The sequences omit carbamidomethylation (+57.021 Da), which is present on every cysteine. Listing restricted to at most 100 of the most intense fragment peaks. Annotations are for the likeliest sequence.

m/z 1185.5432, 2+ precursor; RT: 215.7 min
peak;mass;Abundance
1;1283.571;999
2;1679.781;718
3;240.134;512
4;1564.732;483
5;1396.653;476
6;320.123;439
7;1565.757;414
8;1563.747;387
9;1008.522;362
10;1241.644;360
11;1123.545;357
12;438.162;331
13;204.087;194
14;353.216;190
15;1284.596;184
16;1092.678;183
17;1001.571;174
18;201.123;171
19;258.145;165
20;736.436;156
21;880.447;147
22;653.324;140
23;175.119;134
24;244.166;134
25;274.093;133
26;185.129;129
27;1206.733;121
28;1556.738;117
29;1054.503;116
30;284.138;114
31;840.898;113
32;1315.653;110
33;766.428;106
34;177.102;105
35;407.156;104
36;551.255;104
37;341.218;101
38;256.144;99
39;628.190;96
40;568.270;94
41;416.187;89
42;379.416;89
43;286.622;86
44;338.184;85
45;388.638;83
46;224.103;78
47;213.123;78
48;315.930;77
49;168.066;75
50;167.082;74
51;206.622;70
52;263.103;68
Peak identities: 175.119 y1+ +R; 338.184 y2+ +Y; 653.324 y5+ +SDL; 880.447 y7+ +NL; 1008.522 y8+ +Q; 1123.545 y9+ +D; 1283.571 y10+ +C; 1396.653 y11+ +I; 1679.781 y13+ +PW; 320.123 b3+ +GFD; 1564.732 y12-H2O+; 177.102 a2+; 201.123 internal IS; 240.134 internal ISG-H2O; 256.144 internal PW-CO; 258.145 internal ISG; 263.103 internal FD; 284.138 internal PW
Suggested sequence: GFDISGNPWICDQNLSDLYR, probability 99%
Chemical formula: C104H152N28O34S; Monoisotopic mass: 2369.0746 Da; Mass error: -1.2 ppm; Backbone bonds with an ion: 10 of 19; Protein: Leucine-rich alpha-2-glycoprotein (LRG1, P02750); Position in protein: 293-312; Taxon: Homo sapiens; Measured neutral mass: 2369.072 Da

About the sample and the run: Sample: Homo sapiens. Recorded for this sample: material: colon mucosa biopsy; clinical group: rheumatoid arthritis, gastrointestinal healthy; method: label-free LC-MS/MS, Q Exactive Plus, positive DDA. Ions fragmented via HCD.